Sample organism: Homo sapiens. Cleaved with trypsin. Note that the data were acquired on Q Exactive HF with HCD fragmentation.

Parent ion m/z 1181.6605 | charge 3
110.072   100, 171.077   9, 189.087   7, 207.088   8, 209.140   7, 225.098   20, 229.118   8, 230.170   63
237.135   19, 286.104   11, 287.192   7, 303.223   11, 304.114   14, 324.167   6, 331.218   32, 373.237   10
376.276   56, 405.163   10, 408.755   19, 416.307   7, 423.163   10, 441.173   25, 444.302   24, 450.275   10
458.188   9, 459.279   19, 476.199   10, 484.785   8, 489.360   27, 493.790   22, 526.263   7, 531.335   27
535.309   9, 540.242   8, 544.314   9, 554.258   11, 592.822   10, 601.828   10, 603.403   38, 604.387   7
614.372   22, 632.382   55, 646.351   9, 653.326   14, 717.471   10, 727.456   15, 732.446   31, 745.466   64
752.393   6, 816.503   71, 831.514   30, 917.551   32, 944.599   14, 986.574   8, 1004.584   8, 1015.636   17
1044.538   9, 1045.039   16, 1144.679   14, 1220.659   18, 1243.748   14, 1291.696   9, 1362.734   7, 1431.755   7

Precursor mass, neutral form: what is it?
Applying (m/z − 1.00728) × 3 yields 3541.960 Da.

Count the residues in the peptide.
It contains 30 residues.

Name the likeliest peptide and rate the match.
[TMT6plex]-TLSTIATSTDAASVVHSTDLVVEAIVENLK[TMT6plex]
Conf.: 99%

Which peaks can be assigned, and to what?
- 376.276: y1 +K[TMT6plex]
- 489.360: y2 +L
- 603.403: y3 +N
- 732.446: y4 +E
- 831.514: y5 +V
- 944.599: y6 +I
- 1015.636: y7 +A
- 1144.679: y8 +E
- 1243.748: y9 +V
- 331.218: b1 +[TMT6plex]-T
- 444.302: b2 +L
- 531.335: b3 +S
- 632.382: b4 +T
- 745.466: b5 +I
- 816.503: b6 +A
- 917.551: b7 +T
- 1004.584: b8 +S
- 1220.659: b10 +TD
- 1291.696: b11 +A
- 1362.734: b12 +A
- 1044.538: b19²⁺
- 614.372: b4-H2O
- 727.456: b5-H2O
- 986.574: b8-H2O
- 1431.755: b13-H2O
- 303.223: a1
- 416.307: a2
- 604.387: a4
- 717.471: a5
- 171.077: int. ST-H2O
- 189.087: int. ST
- 207.088: int. HS-H2O
- 209.140: int. VH-CO
- 225.098: int. HS
- 229.118: int. DL
- 237.135: int. VH
- 286.104: int. STD-H2O
- 304.114: int. STD
- 324.167: int. VHS
- 405.163: int. TSTD
- 441.173: int. HSTD
- 110.072: H immonium
- 230.170: tag ion
- 1045.039: b19²⁺ 13C